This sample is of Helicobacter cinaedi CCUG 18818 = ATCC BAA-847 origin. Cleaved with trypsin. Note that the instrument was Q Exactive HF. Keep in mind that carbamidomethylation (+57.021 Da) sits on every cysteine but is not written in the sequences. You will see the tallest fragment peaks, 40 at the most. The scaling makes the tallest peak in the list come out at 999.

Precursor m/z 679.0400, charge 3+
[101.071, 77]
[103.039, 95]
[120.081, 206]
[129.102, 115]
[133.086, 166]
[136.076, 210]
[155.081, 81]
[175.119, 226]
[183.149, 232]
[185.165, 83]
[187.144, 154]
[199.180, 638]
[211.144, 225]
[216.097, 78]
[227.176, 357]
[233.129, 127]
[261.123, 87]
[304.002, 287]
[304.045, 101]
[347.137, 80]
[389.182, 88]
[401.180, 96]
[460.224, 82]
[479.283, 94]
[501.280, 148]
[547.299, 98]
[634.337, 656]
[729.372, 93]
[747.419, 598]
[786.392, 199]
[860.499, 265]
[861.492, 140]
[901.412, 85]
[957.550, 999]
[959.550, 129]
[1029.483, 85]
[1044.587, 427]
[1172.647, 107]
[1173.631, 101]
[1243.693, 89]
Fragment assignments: {"y1+ +R": 175.119, "y4+ +QMI": 547.299, "y5+ +S": 634.337, "y6+ +I": 747.419, "y7+ +L": 860.499, "y8+ +P": 957.550, "y8++": 479.283, "y9+ +S": 1044.587, "y10+ +Q": 1172.647, "y11+ +A": 1243.693, "b2+ +II": 227.176, "a2+": 199.180, "int GP": 155.081, "int PL-CO": 183.149, "int PL": 211.144, "int QS": 216.097, "int PY-CO": 233.129, "int PY": 261.123, "int SQM": 347.137, "int GPYA": 389.182, "int ISQM": 460.224, "immonium Q": 101.071, "immonium F": 120.081, "immonium Y": 136.076}
Ranking:
#1 IIFTGPYAQSPLISQMIR, probability 0.99
Formula: C94H151N23O25S; Precursor error: +0.5 ppm; Explained intensity: 75%; Bonds covered: 10 of 17; Residues whose order the peaks leave open: F3-Y7, Q15-I17